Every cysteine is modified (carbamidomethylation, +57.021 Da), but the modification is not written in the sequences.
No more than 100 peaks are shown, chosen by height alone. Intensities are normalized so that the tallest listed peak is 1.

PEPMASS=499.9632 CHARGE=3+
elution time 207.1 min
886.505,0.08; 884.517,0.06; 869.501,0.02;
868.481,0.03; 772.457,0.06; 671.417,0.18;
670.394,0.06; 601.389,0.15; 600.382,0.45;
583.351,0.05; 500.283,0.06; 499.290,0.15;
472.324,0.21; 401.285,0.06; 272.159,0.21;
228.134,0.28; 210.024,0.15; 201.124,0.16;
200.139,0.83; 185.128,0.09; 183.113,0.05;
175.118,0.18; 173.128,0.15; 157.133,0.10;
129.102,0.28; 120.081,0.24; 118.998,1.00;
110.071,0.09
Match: NISIALNTAQALLR (99%)
Mods: none
Monoisotopic mass: 1496.8675 Da
Share of listed intensity explained: 61%
Bonds covered: 8 of 13
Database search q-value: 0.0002
From protein: Response regulator/TPR domain protein (PP_0768, Q88PT0)
Location: 478-491
Organism: Pseudomonas putida
Observed mass: 1496.868 Da
Fragment ions:
200.139,a2
600.382,y5
228.134,b2
472.324,y4
272.159,internal SIA
671.417,y6
175.118,y1
201.124,internal IS
173.128,internal IS-CO
601.389,y5+i
157.133,internal IA-CO
185.128,internal IA
886.505,y8
401.285,y3
772.457,y7
583.351,y5-NH3
183.113,internal IS-H2O

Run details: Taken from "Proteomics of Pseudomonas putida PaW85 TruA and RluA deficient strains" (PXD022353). The sample analysed here came from Pseudomonas putida KT2440. Experimental condition: strain: PaW85 (KT2440 isogenic); material: whole cells; genotype: truA deletion; medium: M9 glucose + casamino acids; time: mid-log phase. Digestion of the proteins employed trypsin. The experiment used LTQ Orbitrap XL as its mass spectrometer.